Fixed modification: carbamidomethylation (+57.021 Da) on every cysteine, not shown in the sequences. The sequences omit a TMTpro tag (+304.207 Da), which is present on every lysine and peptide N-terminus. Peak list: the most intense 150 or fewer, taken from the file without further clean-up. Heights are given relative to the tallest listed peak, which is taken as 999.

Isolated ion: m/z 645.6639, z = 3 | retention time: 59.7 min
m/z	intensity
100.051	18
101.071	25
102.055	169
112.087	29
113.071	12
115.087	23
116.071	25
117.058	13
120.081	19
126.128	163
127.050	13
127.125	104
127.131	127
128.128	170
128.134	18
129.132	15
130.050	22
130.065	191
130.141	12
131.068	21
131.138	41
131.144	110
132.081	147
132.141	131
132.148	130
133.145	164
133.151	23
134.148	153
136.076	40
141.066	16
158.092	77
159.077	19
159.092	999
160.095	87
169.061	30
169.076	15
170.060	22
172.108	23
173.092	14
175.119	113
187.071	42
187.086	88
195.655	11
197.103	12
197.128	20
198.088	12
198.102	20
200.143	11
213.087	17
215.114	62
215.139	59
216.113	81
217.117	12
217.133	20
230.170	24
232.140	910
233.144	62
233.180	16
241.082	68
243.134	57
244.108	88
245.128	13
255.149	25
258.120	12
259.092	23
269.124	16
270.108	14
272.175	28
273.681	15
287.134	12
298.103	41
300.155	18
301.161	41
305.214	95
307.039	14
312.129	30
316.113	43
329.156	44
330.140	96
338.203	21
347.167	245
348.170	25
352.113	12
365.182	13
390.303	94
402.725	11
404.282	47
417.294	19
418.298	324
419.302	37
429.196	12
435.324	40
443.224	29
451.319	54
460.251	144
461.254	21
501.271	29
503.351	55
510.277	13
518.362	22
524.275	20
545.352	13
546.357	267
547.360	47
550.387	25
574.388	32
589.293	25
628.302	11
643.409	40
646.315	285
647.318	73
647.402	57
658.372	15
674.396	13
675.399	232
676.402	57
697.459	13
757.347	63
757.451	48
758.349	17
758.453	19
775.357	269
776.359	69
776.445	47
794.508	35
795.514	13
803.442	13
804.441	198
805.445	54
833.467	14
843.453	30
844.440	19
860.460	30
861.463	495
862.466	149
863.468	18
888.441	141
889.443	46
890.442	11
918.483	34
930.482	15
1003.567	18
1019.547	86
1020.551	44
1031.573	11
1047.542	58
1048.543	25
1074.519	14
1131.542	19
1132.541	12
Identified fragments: 101.071 immonium Q; 102.055 immonium E; 112.087 immonium R-NH3; 126.128 tag reporter; 127.125 tag reporter; 127.131 tag reporter; 128.128 tag reporter; 128.134 tag reporter; 129.132 tag reporter; 130.141 tag reporter; 131.138 tag reporter; 131.144 tag reporter; 132.141 tag reporter; 132.148 tag reporter; 133.145 tag reporter; 133.151 tag reporter; 134.148 tag reporter; 158.092 y1-NH3; 159.077 int(EG-CO); 159.092 immonium W; 160.095 immonium W iso1; 169.061 int(EG-H2O); 175.119 y1; 187.071 int(EG); 215.114 y2-NH3; 215.139 int(LE-CO); 216.113 int(GW-CO); 217.117 int(GW-CO) iso1; 232.140 y2; 233.144 y2 iso1; 241.082 int(EE-H2O); 243.134 int(LE); 244.108 int(GW); 259.092 int(EE); 298.103 int(EEG-H2O); 300.155 int(LEG); 305.214 cleaved tag; 316.113 int(EEG); 329.156 y3-H2O; 330.140 y3-NH3; 347.167 y3; 348.170 y3 iso1; 390.303 a1; 418.298 b1; 419.302 b1 iso1; 429.196 int(LEGE); 443.224 y4-NH3; 460.251 y4; 461.254 y4 iso1; 518.362 a2; 546.357 b2; 547.360 b2 iso1; 589.293 y5; 628.302 y6-H2O; 647.402 a3; 658.372 b3-NH3; 675.399 b3; 676.402 b3 iso1; 757.347 y7-H2O; 758.349 y7-H2O iso1; 775.357 y7; 776.359 y7 iso1; 776.445 a4; 804.441 b4; 805.445 b4 iso1; 833.467 a5; 843.453 b5-H2O; 844.440 b5-NH3; 861.463 b5; 862.466 b5 iso1; 863.468 b5 iso2; 888.441 y8; 889.443 y8 iso1; 890.442 y8 iso2; 1019.547 a6; 1020.551 a6 iso1; 1047.542 b6; 1048.543 b6 iso1; 1074.519 y9; 1131.542 y10; 1132.541 y10 iso1
Peptide call: LQEEGWLEGELN[+0.9840]GR
Probability: 99%
Not ruled out: none in contention
Formula: C78[13C]7H132N20[15N]2O29; Calculated mass: 1933.9706 Da; Precursor error: -0.4 ppm; Intensity explained: 79%; Cleavages seen: 12 of 13; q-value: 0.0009; Protein: CD2-associated protein (CD2AP, Q9Y5K6); Protein's organism: Homo sapiens; Order not fixed by the main ion series: E8-G9

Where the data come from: The biological material was derived from Homo sapiens. Time-resolved IMPRINTS-CETSA was used to profile changes in protein thermal stability and abundance in HEK293 cells treated with urolithin. Cells from three biological replicates treated with DMSO or urolithin for 30 min, 2 h, 6 h and 12 h were heated and multiplexed with TMT16 labels, and each multiplex was fractionated before LC-MS. Conditions of this sample: strain: HEK293; material: cells; fraction: 2. The peptides result from digestion with trypsin. Spectra from Q Exactive, fragmentation method HCD.